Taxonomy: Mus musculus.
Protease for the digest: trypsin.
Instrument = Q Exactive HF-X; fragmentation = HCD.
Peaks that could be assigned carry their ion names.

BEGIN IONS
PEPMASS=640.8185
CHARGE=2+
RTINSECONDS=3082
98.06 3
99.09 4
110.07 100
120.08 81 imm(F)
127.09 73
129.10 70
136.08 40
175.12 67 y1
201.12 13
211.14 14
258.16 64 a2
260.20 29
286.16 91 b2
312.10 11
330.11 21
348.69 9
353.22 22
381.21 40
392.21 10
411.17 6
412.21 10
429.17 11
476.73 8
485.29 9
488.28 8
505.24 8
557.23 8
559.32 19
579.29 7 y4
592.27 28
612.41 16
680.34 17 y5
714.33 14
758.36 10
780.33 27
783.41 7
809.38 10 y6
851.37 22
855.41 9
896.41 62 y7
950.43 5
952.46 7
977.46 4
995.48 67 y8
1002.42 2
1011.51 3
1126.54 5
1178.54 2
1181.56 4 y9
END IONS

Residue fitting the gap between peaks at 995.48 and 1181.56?
Gap: 186.08 | Match: tryptophan (W) | Residue mass: 186.08

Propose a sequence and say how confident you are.
VWVSETFQER [99%]

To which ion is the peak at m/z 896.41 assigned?
The signal at m/z 896.41 is annotated y7: the last 7 residues (SETFQER), charge 1+.

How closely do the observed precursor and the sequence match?
The error is +2.1 ppm relative to the theoretical m/z of 640.8171.

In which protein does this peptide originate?
Transformation/transcription domain-associated protein (Trrap, Q80YV3), residues 370 to 379.

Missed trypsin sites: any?
The peptide contains none.